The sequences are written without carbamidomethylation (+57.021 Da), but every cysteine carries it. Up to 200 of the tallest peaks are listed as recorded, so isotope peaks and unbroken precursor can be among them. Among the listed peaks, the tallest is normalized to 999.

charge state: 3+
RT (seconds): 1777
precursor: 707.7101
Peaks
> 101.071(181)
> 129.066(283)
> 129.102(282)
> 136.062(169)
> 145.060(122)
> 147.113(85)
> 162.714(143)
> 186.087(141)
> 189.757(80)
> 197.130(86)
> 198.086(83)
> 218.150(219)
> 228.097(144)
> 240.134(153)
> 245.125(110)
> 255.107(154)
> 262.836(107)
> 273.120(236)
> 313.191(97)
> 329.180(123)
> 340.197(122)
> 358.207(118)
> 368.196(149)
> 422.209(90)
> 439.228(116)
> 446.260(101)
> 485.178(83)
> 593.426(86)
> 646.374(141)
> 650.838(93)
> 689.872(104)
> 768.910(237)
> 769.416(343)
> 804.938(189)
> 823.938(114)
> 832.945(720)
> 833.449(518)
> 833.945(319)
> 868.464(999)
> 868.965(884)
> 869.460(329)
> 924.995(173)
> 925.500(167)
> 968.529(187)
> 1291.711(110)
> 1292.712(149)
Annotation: 868.464 [y17++], 868.965 [y17++ isotope], 832.945 [y16++], 833.449 [y16++ isotope], 769.416 [y14++ isotope], 869.460 [y17++ 2nd isotope], 833.945 [y16++ 2nd isotope], 129.066 [b2], 129.102 [y1-H2O], 768.910 [y14++], 273.120 [b4], 218.150 [y2], 968.529 [y19++], 101.071 [a2], 924.995 [y18++], 925.500 [y18++ isotope], 255.107 [b4-H2O], 368.196 [b5-H2O], 1292.712 [y11 isotope], 646.374 [y6], 186.087 [b3], 329.180 [y3-H2O], 145.060 [int(GS)], 439.228 [b6-H2O], 823.938 [y16-H2O++], 245.125 [a4], 1291.711 [y11], 689.872 [y12++], 446.260 [y4], 147.113 [y1]
Likeliest peptide: GAGSIAGASASPKEKYSLVEAK
How sure: confident
Elemental formula: C92H153N25O32
Calculated mass: 2120.1113 Da
Intensity explained: 81%
Bond coverage: 12 of 21
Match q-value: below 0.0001
From protein: Desmoplakin (DSP, P15924)
Species: Homo sapiens
Precursor neutral mass: 2120.108 Da
Order taken from the database: G1-A2, G7-A8, S9-A10, P12-Y16, S17-L18, V19-E20

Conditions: The biological source of the sample is Homo sapiens. Protease for the digest: trypsin. Instrument: Orbitrap Exploris 240 (fragmentation by HCD).